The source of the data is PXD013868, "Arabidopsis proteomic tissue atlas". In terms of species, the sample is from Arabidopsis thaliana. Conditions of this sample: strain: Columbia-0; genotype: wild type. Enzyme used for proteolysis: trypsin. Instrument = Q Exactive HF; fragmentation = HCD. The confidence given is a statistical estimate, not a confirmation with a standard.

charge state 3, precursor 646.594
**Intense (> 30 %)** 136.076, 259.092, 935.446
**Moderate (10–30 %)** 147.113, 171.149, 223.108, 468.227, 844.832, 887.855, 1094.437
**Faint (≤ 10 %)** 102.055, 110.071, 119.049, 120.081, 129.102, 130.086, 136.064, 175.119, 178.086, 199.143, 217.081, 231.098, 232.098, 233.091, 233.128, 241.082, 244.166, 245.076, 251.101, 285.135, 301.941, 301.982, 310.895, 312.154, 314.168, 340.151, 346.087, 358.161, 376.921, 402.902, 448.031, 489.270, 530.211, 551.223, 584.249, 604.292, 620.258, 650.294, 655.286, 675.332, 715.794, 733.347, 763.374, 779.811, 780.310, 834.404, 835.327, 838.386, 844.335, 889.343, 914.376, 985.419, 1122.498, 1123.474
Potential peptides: {"YSEEC(cam)FHAC(cam)VAGC(cam)GYK": "very high, 99%"}
Molecular formula: C82H116N22O27S3
Monoisotopic mass: 1936.7542 Da
Bond coverage: 9 of 15
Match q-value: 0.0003
Precursor neutral mass: 1936.760 Da
Ion assignments: imm(E) 102.055, imm(H) 110.071, imm(F) 120.081, y1-H2O 129.102, y1-NH3 130.086, imm(Y) 136.076, y1 147.113, int SE 217.081, a2 223.108, int EE-CO 231.098, b2-H2O 233.091, int EE-H2O 241.082, b2 251.101, int EE 259.092, int FH 285.135, y5 584.249, y6 655.286, y13(2+) 779.811, y13(2+)+i 780.310, y14-H2O(2+) 835.327, y14(2+) 844.335, y14(2+)+i 844.832, y15(2+) 887.855, y8 914.376, y9 985.419, y10 1122.498